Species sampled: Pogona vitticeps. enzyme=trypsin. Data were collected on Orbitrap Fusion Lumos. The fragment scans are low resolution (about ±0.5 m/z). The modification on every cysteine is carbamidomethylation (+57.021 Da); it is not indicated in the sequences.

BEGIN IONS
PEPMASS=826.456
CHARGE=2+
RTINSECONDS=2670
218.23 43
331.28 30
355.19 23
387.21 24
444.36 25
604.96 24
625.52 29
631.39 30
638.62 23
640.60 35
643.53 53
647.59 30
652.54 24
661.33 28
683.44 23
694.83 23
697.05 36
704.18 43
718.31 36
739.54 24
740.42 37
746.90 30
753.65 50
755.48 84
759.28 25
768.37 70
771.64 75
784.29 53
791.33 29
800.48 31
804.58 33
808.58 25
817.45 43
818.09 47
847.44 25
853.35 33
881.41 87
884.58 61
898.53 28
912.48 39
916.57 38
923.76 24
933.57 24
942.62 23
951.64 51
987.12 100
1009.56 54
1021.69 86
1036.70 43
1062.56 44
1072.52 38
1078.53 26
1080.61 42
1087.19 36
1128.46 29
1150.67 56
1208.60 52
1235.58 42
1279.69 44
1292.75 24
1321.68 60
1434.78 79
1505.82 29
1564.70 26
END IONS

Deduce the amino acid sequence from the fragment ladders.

Precursor record: m/z 826.456 | charge 2+ | neutral mass 1650.897 Da.

From a start of water plus a proton (19.018), the y ions read from the C-terminal end:
y2 218.23: +199.21 = maybe A + K/Q; order not shown
y3 331.28: +113.05 = L/I
y4 444.36: +113.08 = L/I
y6 643.53: +199.17 = maybe A + K/Q; order not shown
y7 771.64: +128.11 = K/Q
y8 884.58: +112.94 = L/I
y9 1021.69: +137.11 = H
y10 1150.67: +128.98 = E
y11 1279.69: +129.02 = E
The whole peptide (MH+) lies 372.21 above the last y ion, matching maybe W + W

Starting from a proton (1.007), the b series reads from the N-terminus:
b ion 631.39: +630.38 = a gap (residues unknown)
b ion 768.37: +136.98 = H
b ion 881.41: +113.04 = L/I
b ion 1009.56: +128.15 = K/Q
b ion 1080.61: +71.05 = A
b ion 1208.60: +127.99 = K/Q
b ion 1321.68: +113.08 = L/I
b ion 1434.78: +113.10 = L/I
b ion 1505.82: +71.04 = A
The whole peptide (MH+ - H2O) lies 128.07 above the last b ion, matching K/Q

So far the sequence reads {372.21}EEHL(K/Q)A(K/Q)LLA(K/Q), with masses in place of the unread parts. Mass does not tell L from I, so L stands for either.

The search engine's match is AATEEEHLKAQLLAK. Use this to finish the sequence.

The gap of 372.21 is AATE, calculated 372.164.
The peptide's calculated mass is 1650.894 Da.

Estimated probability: 0.99
Labelled peaks:
218.23 y2
331.28 y3
444.36 y4
643.53 y6
771.64 y7
884.58 y8
1021.69 y9
1150.67 y10
1279.69 y11
640.60 y11++
755.48 y13++
791.33 y14++
631.39 b6
768.37 b7
881.41 b8
1009.56 b9
1080.61 b10
1208.60 b11
604.96 b11++
1321.68 b12
661.33 b12++
1434.78 b13
1505.82 b14
753.65 b14++
625.52 y6-H2O
355.19 b4-H2O
1062.56 b10-H2O
652.54 b12-H2O++
817.45 prec-H2O++